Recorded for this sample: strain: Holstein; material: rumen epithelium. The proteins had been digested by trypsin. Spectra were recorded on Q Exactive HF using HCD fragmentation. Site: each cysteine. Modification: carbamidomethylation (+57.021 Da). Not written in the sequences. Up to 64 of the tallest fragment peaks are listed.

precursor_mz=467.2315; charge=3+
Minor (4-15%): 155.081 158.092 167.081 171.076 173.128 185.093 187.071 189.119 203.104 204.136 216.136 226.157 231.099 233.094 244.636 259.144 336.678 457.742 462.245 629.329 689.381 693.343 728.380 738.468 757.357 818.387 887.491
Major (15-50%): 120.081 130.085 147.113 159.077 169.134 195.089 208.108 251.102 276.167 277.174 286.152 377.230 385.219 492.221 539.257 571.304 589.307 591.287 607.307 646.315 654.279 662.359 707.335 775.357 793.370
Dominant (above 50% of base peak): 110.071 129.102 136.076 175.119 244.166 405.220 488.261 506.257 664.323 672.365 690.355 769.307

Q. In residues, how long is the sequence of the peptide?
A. Peptide length = 13 residues.

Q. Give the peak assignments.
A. 175.119 -> y1 | 276.167 -> y2 | 506.257 -> y4 | 607.307 -> y5 | 664.323 -> y6 | 195.089 -> b2 | 405.220 -> b4 | 793.370 -> b8 | 158.092 -> y1-NH3 | 259.144 -> y2-NH3 | 646.315 -> y6-H2O | 775.357 -> y7-H2O | 488.261 -> b5-H2O | 244.636 -> b5-H2O++ | 589.307 -> b6-H2O | 377.230 -> a4 | 110.071 -> immonium H

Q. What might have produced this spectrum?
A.
1. HGPLTTEGTTETR (near certain)

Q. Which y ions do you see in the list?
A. y1, y2, y4, y5 and y6.

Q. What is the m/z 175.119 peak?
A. The peak at m/z 175.119 is y1: the last residue (R), charge 1+.

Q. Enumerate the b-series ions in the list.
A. b2, b4 and b8.